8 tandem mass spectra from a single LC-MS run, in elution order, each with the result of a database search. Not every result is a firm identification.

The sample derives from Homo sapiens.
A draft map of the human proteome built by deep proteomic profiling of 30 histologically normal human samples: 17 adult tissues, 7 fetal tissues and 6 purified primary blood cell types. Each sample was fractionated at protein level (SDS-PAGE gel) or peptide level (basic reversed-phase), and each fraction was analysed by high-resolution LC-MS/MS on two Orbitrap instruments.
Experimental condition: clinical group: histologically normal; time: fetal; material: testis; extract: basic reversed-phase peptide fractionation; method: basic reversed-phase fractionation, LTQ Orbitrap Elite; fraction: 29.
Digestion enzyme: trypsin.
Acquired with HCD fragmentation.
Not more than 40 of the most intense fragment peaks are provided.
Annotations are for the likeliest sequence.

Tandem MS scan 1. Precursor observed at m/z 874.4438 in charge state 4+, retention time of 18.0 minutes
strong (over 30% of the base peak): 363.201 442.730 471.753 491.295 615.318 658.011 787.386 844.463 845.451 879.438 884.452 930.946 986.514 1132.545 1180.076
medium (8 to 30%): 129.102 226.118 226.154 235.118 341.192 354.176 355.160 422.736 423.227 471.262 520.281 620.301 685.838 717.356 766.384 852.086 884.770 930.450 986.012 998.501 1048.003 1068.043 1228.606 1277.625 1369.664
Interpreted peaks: 341.192 y3 +HGK, 879.438 y8, 1369.664 y12, 930.450 y16++, 1180.076 y21++, 1228.606 y22++ +P, 226.154 b2 +KP, 491.295 b5 +PPA, 845.451 b8 +PQQ(deam), 423.227 b8++, 471.753 b9++ +P, 520.281 b10++ +P, 129.102 y1-H2O, 986.012 b19-H2O++, 354.176 int(PQQ), 355.160 int(PQQ(deam)), 363.201 int(PPPA), 620.301 int(PPAPQQ(deam))
Top candidate: KPPPAPQQ(deam)PPPPPAPHPQQHPQQHPQNQAHGK
Assignment confidence: 0.35
Next best: KPPPAPQ(deam)QPPPPPAPHPQQHPQQHPQNQAHGK (prob. 0.30); KPPPAPQQPPPPPAPHPQQHPQQHPQNQAHGK via the M+1 peak (prob. 0.10); KPPPAPQQPPPPPAPHPQ(deam)QHPQQHPQNQAHGK (prob. 0.05); something unlisted (prob. 0.20)
Measured neutral mass: 3493.746 Da

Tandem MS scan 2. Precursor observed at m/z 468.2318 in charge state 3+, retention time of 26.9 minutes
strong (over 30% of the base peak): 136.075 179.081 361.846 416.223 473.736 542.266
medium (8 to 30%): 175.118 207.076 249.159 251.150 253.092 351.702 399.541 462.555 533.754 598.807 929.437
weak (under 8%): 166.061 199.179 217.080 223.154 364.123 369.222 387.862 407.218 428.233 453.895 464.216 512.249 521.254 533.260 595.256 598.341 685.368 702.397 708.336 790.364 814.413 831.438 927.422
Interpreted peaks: 175.118 y1 +R, 702.397 y6, 351.702 y6++, 831.438 y7 +E, 416.223 y7++, 473.736 y8++ +D, 542.266 y9++ +H, 361.846 y9+++, 598.807 y10++ +L, 399.541 y10+++, 207.076 b1 +(carb)-Y, 428.233 y3-NH3, 598.341 y5-NH3, 685.368 y6-NH3, 814.413 y7-NH3, 407.218 y7-H2O++, 929.437 y8-NH3, 533.260 y9-H2O++, 533.754 y9-NH3++, 179.081 a1, 462.555 p-NH3+++, 217.080 int(ES), 223.154 int(LH-CO), 251.150 int(LH), 253.092 int(HD), 136.075 immonium Y
Top candidate: (carb)-YLHDESGLNRR
Assignment confidence: 0.99
Next best: n/a
Modified residues: carbamylation on the N-terminus
Elemental formula: C58H91N21O20
Calculated mass: 1401.6749 Da
Measured neutral mass: 1401.674 Da
Order not fixed by the main ion series: S6-R10

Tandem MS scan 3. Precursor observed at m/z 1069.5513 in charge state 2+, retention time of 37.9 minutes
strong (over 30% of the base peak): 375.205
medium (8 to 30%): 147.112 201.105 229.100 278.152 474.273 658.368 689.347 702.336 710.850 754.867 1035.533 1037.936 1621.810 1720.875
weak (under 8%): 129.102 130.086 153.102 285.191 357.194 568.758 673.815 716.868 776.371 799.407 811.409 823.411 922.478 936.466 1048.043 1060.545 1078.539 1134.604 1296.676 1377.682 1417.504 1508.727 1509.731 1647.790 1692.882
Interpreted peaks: 147.112 y1 +K, 278.152 y2 +M, 375.205 y3 +P, 474.273 y4 +V, 1060.545 y9, 1296.676 y11 +HV, 285.191 b2 +(carb)-KL, 1078.539 b8, 710.850 b11++ +VQD, 776.371 b12++ +M, 129.102 y1-H2O, 130.086 y1-NH3, 357.194 y3-H2O, 702.336 b11-NH3++, 1647.790 b13-NH3, 201.105 int(PM-CO), 229.100 int(PM)
Top candidate: (carb)-KLYEQHHVVQDMLVPMK
Assignment confidence: 0.98
Next best: n/a
Modified residues: carbamylation on the N-terminus
Elemental formula: C95H152N26O26S2
Calculated mass: 2137.0813 Da
Measured neutral mass: 2137.088 Da
Order not fixed by the main ion series: K1-L2, Y3-H6, H7-V8, V9-D11

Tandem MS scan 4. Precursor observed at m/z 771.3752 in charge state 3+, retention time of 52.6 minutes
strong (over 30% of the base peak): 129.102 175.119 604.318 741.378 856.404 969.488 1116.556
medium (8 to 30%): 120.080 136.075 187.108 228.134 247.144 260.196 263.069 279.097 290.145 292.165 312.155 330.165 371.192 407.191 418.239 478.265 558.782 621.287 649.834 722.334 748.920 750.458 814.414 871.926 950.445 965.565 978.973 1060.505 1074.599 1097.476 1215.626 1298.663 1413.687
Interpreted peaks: 175.119 y1 +R, 290.145 y2 +D, 418.239 y3 +K, 604.318 y4 +W, 741.378 y5 +H, 371.192 y5++, 856.404 y6 +D, 969.488 y7 +L, 1116.556 y8 +F, 558.782 y8++, 1215.626 y9 +V, 292.165 b2 +KY, 407.191 b3 +D, 621.287 b5 +VD, 722.334 b6 +T, 950.445 b8 +LD, 1097.476 b9 +M(ox), 1298.663 y10-CH4SO, 1413.687 y11-CH4SO, 247.144 int(VF), 263.069 int(DM(ox)), 279.097 int(YD), 312.155 int(DTL-H2O), 330.165 int(DTL), 120.080 immonium F, 136.075 immonium Y
Top candidate: KYDVDTLDM(ox)VFLDHWKDR
Assignment confidence: 0.99
Next best: n/a
Modified residues: oxidation on M9
Elemental formula: C104H154N26O32S
Calculated mass: 2311.0943 Da
Measured neutral mass: 2311.104 Da
Order not fixed by the main ion series: K1-Y2, V4-D5, L7-D8

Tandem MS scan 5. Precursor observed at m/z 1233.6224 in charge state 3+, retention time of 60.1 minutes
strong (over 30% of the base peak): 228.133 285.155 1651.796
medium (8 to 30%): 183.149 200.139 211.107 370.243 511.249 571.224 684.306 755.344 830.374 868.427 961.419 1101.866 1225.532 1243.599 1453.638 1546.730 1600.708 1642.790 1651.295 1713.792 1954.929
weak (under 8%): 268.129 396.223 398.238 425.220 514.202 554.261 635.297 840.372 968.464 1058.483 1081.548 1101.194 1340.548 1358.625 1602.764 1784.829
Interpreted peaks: 425.220 y3 +FMK, 554.261 y4 +E, 830.374 y6 +FE, 1058.483 y8 +LD, 1243.599 y10 +GK, 1358.625 y11 +D, 1602.764 y28++, 1651.295 y29++ +P, 228.133 b2 +NL, 285.155 b3 +G, 398.238 b4 +I, 1954.929 y17-H2O, 1642.790 y29-NH3++, 211.107 b2-NH3, 268.129 b3-NH3, 200.139 a2, 370.243 a4, 396.223 int(PLGQ), 511.249 int(PLGQD), 1651.796 y29++ iso1
Top candidate: NLGIPLGQDAEEKIFTTGDVNKDGKLDFEEFMK
Assignment confidence: 0.90
Next best: n/a
Modified residues: none
Elemental formula: C164H256N40O55S
Calculated mass: 3697.8185 Da
Measured neutral mass: 3697.845 Da
Order not fixed by the main ion series: N1-L2, L6-K22, G24-K25, L26-D27, F28-E29, F31-K33
Probably co-isolated: DNFHGLAIFLDTYPNDETTER [z=2] - 514.202 b4, 571.224 b5, 635.297 y5, 684.306 b6, 755.344 b7, 868.427 b8, 961.419 y8, 1225.532 y10, 1340.548 y11, 1453.638 y12, 1600.708 y13, 1713.792 y14, 1784.829 y15

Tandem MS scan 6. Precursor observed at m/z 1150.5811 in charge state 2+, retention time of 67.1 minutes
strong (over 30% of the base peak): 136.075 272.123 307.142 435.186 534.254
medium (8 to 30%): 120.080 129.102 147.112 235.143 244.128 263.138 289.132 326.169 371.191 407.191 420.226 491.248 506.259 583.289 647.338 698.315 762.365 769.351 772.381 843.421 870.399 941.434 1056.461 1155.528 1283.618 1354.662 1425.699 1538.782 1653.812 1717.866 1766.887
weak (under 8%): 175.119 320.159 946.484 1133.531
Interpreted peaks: 147.112 y1 +K, 307.142 y2 +C(cam), 420.226 y3 +I, 583.289 y4 +Y, 698.315 y5 +D, 769.351 y6 +A, 870.399 y7 +T, 941.434 y8 +A, 1056.461 y9 +D, 1155.528 y10 +V, 1283.618 y11 +K, 1354.662 y12 +A, 1425.699 y13 +A, 1538.782 y14 +L, 1653.812 y15 +D, 1766.887 y16 +L, 272.123 b3 +DGV, 435.186 b4 +Y, 534.254 b5 +V, 647.338 b6 +L, 762.365 b7 +D, 946.484 b9 +LA, 1717.866 b17, 129.102 y1-H2O, 289.132 y2-H2O, 244.128 a3, 407.191 a4, 506.259 a5, 235.143 int(VY-CO), 263.138 int(VY), 320.159 int(GVY), 371.191 int(DLAA), 491.248 int(YVLD), 136.075 immonium Y
Top candidate: DGVYVLDLAAKVDATADYIC(cam)K
Assignment confidence: 0.99
Next best: n/a
Modified residues: carbamidomethylation on C20
Elemental formula: C102H162N24O34S
Calculated mass: 2299.1406 Da
Measured neutral mass: 2299.148 Da
Order not fixed by the main ion series: D1-V3

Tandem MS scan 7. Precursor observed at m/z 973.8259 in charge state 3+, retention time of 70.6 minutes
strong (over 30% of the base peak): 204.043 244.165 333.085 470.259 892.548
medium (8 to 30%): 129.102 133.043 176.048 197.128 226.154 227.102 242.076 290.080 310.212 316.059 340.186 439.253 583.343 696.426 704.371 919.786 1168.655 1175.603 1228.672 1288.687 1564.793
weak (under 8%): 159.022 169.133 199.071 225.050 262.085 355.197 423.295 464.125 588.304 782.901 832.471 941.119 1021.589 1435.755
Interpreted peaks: 244.165 y2 +PK, 470.259 y4 +PE, 583.343 y5 +I, 696.426 y6 +L, 892.548 y8 +PV, 1021.589 y9 +E, 1168.655 y10 +F, 1228.672 y21++, 204.043 b1 +(carb)-C(cam), 333.085 b2 +E, 464.125 b3 +M, 129.102 y1-H2O, 226.154 y2-H2O, 355.197 y3-H2O, 176.048 a1, 169.133 int(PV-CO), 197.128 int(PV), 227.102 int(PE), 310.212 int(PVL), 340.186 int(PEL), 423.295 int(PVLI), 439.253 int(PELV), 704.371 int(PELVQH), 133.043 immonium C(cam)
Top candidate: (carb)-C(cam)EMPELVQHKLDDIFEPVLIPEPK
Assignment confidence: 0.90
Next best: n/a
Modified residues: carbamylation on the N-terminus and carbamidomethylation on C1
Elemental formula: C131H207N31O40S2
Calculated mass: 2918.4558 Da
Measured neutral mass: 2918.456 Da
Order not fixed by the main ion series: P4-I14, P17-V18, P21-E22, P23-K24

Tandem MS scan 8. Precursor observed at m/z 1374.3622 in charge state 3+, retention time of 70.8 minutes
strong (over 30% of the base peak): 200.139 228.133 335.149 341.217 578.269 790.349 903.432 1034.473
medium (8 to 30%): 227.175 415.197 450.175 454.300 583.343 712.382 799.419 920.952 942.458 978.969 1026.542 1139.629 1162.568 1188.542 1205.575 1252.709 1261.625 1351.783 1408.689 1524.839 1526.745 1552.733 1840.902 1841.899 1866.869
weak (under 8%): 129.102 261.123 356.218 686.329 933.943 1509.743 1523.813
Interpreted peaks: 335.149 y2 +C(cam)R, 450.175 y3 +D, 578.269 y4 +K, 790.349 y6 +PD, 903.432 y7 +L, 1034.473 y8 +M, 1205.575 y9 +K(carb), 942.458 y15++, 228.133 b2 +NI, 341.217 b3 +I, 454.300 b4 +L, 583.343 b5 +E, 712.382 b6 +E, 1026.542 b9 +GKE, 1139.629 b10 +I, 1252.709 b11 +L, 1351.783 b12 +V, 1523.813 b14 +GD, 1188.542 y9-NH3, 1866.869 y15-NH3, 933.943 y15-NH3++, 200.139 a2, 227.175 int(II), 261.123 int(PY), 356.218 int(ILE)
Top candidate: NIILEEGKEILVGDVGQTVDDPYATFVK(carb)MLPDKDC(cam)R
Assignment confidence: 0.99
Next best: n/a
Modified residues: carbamylation on K28 and carbamidomethylation on C35
Elemental formula: C180H290N46O60S2
Calculated mass: 4120.0497 Da
Measured neutral mass: 4120.065 Da
Order not fixed by the main ion series: N1-I2, G7-E9, G13-D14, V15-D21, P22-V27, P31-D32, C35-R36